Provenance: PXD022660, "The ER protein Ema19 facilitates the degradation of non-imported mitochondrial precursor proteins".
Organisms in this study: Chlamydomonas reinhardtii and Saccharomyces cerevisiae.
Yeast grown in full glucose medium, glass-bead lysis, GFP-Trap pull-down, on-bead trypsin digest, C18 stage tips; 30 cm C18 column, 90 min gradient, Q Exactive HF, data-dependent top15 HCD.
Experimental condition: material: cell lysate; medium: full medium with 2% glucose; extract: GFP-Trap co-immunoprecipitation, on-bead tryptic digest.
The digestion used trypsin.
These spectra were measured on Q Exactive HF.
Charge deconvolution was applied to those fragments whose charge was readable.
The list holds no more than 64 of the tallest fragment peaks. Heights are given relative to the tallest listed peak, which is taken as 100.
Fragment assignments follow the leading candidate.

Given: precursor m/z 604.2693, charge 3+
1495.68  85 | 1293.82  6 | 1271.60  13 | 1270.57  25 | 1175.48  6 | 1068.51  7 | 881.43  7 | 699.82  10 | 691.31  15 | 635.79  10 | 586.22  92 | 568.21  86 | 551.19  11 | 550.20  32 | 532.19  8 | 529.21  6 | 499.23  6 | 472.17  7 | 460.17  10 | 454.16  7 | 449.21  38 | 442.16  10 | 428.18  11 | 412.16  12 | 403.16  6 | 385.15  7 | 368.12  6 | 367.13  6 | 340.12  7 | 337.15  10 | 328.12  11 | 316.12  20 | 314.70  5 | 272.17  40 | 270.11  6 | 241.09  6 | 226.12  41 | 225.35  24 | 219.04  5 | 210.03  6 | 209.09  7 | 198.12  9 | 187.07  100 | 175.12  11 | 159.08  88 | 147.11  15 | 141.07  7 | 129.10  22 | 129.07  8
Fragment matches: 187.07 [b2], 159.08 [a2], 1495.68 [y14], 1270.57 [y12], 129.10 [y1-18], 316.12 [b3], 147.11 [y1], 691.31 [y13-17(2+)], 428.18 [int(PQSD)], 699.82 [y13(2+)], 635.79 [y12(2+)], 1068.51 [y10], 499.23 [y14(3+)]
Proposed peptide: DAEPQSDSTTSKENSSK, 0.90
Chemical formula: C70H115N21O35 | Calculated mass: 1809.7864 Da | Share of listed intensity explained: 42% | Cleavages seen: 6 of 16 | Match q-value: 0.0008 | Protein: Heat shock protein STI1 (STI1, P15705) | Position in protein: 222-238 | Organism: Saccharomyces cerevisiae